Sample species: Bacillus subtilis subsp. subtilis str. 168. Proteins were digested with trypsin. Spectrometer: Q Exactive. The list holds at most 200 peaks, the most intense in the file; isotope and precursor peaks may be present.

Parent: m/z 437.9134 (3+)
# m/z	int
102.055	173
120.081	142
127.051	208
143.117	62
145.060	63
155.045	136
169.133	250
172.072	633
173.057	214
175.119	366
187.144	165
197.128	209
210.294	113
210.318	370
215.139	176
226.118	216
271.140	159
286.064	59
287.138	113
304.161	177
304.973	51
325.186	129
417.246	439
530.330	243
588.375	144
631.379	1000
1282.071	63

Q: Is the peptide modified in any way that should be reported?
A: No, nothing to report.

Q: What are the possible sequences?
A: {"GNVVDPVTLIER": "99%"}

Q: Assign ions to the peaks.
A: 102.055 is Imm-E | 155.045 is b2-NH3 | 169.133 is int(PV-CO) | 172.072 is b2 | 175.119 is y1 | 187.144 is int(TL-CO) | 197.128 is int(PV) | 215.139 is int(TL) | 271.140 is b3 | 287.138 is y2-NH3 | 304.161 is y2 | 417.246 is y3 | 530.330 is y4 | 631.379 is y5

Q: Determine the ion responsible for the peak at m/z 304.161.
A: m/z 304.161: y2, the last 2 residues (ER), charge 1+.

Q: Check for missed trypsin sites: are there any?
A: The peptide contains none.